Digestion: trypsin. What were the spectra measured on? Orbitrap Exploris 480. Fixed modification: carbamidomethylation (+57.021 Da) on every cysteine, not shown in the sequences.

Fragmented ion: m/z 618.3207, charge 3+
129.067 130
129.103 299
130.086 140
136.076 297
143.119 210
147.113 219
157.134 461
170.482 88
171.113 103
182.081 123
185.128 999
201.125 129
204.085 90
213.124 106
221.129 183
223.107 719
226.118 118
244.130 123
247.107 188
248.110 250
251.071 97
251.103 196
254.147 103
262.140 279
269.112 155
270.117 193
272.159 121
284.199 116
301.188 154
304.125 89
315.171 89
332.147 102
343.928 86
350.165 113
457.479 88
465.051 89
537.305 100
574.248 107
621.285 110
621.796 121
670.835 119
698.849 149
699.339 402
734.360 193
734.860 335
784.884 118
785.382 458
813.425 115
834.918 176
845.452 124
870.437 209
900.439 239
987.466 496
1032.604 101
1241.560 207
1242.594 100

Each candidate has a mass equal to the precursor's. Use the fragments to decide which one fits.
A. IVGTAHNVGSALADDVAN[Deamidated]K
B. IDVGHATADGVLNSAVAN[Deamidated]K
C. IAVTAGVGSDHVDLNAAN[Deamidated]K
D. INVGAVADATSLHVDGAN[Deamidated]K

Candidate C. Matching b and y ions: 3 for A, 4 for B, 13 for C and 4 for D.

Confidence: very likely, 85%
Other possibilities: IAVTAGVGSDHVDLN[Deamidated]AANK [long shot, 10%]
Peak annotations under the best match:
  129.103 y1-H2O
  130.086 y1-NH3
  147.113 y1
  157.134 a2
  185.128 b2
  244.130 y2-H2O
  262.140 y2
  272.159 internal AVT
  284.199 b3
  621.285 y12++
  670.835 y13++
  699.339 y14++
  734.860 y15++
  785.382 y16++
  834.918 y17++
  845.452 y8
  870.437 y18++
  1241.560 y12